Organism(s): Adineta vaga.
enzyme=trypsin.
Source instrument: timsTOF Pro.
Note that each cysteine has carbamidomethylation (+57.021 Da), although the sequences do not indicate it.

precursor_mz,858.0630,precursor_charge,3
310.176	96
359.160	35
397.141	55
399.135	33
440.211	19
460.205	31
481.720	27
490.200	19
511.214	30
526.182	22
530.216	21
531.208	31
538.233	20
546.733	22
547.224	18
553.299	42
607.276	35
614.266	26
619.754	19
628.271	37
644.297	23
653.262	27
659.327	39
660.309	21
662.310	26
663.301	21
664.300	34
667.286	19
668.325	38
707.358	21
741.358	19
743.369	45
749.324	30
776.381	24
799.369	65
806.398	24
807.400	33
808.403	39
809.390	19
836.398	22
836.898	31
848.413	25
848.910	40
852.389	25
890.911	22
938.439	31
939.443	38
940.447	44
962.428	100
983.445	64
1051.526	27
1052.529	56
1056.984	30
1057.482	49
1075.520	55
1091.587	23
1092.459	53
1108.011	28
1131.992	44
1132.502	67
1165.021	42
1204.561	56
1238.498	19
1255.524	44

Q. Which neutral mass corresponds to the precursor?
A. Evaluating 3 × (m/z − 1.00728) gives 2571.167 Da.

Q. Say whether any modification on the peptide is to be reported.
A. No modification to report.

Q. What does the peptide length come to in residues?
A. Peptide length = 21 residues.

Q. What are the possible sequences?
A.
1. DKDTFGQNDAYIELYMDKDYK, 0.99

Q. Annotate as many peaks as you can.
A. 310.176 (y2), 359.160 (b3), 460.205 (b4), 481.720 (y7²⁺), 490.200 (MDKD internal), 511.214 (b9²⁺), 538.233 (YMDK internal), 546.733 (b10²⁺), 553.299 (y4), 607.276 (b5), 619.754 (b11-NH3²⁺), 628.271 (b11²⁺), 659.327 (y10²⁺), 664.300 (b6), 668.325 (y5), 749.324 (b13²⁺), 776.381 (y12²⁺), 799.369 (y6), 852.389 (prec-NH3³⁺), 890.911 (y14²⁺), 962.428 (y7), 983.445 (y16²⁺), 1056.984 (y17²⁺), 1057.482 (y17²⁺ M+1), 1075.520 (y8), 1092.459 (b10), 1131.992 (b19²⁺), 1132.502 (b19²⁺ M+1), 1165.021 (y19²⁺), 1204.561 (y9), 1238.498 (b11-NH3), 1255.524 (b11)